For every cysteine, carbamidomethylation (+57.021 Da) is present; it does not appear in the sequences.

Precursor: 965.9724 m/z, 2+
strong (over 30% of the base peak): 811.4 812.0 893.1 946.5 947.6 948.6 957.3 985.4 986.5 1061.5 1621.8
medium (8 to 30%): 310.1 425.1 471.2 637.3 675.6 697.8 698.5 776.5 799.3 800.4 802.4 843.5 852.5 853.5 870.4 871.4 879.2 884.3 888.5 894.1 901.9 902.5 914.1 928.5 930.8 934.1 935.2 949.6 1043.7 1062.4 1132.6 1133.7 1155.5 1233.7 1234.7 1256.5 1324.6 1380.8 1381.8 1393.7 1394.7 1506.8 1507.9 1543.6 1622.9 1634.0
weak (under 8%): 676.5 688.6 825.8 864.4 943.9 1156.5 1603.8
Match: KVCYFTAN[+0.9840]GITHIDYK (99%)
Modifications: deamidation on N8; Elemental formula: C88H131N21O26S; Precursor error: +0.4 ppm; Intensity explained: 69%; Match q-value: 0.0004; From protein: Small ribosomal subunit protein bS18 (rpsR, A6QE49); Position in protein: 14-29; Taxon: Staphylococcus aureus; Neutral mass: 1929.930 Da
Labelled peaks:
310.1	y_2
425.1	y_3
698.5	b_5
776.5	y_6
799.3	b_6
811.4	b_14 2+
843.5	y_14-H2O 2+
852.5	b_7-H2O or y_14 2+
870.4	b_7
871.4	b_7 M+1
893.1	b_15 2+ or y_15-H2O 2+
901.9	y_15 2+
928.5	y_8-H2O
946.5	y_8
947.6	y_8 M+1
957.3	precursor-H2O 2+
985.4	b_8
986.5	b_8 M+1
1061.5	y_9
1062.4	y_9 M+1
1132.6	y_10
1133.7	y_10 M+1
1155.5	b_10
1156.5	b_10 M+1
1233.7	y_11
1234.7	y_11 M+1
1256.5	b_11
1380.8	y_12
1381.8	y_12 M+1
1393.7	b_12
1506.8	b_13
1507.9	b_13 M+1
1543.6	y_13
1603.8	b_14-H2O
1621.8	b_14
1622.9	b_14 M+1

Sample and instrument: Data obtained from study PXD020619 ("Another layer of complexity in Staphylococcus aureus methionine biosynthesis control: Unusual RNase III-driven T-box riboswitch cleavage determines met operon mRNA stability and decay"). Sample: Staphylococcus aureus subsp. aureus str. Newman. Sample conditions: strain: Newman; material: cells; medium: chemically defined medium without methionine; treatment: methionine addition after methionine deprivation; dose: 10 mM methionine; time: 60 min after methionine addition; method: Orbitrap Elite, label-free. The sample was digested using trypsin. Fragmentation used: CID. MS2 resolution: low (0.5 m/z tolerance).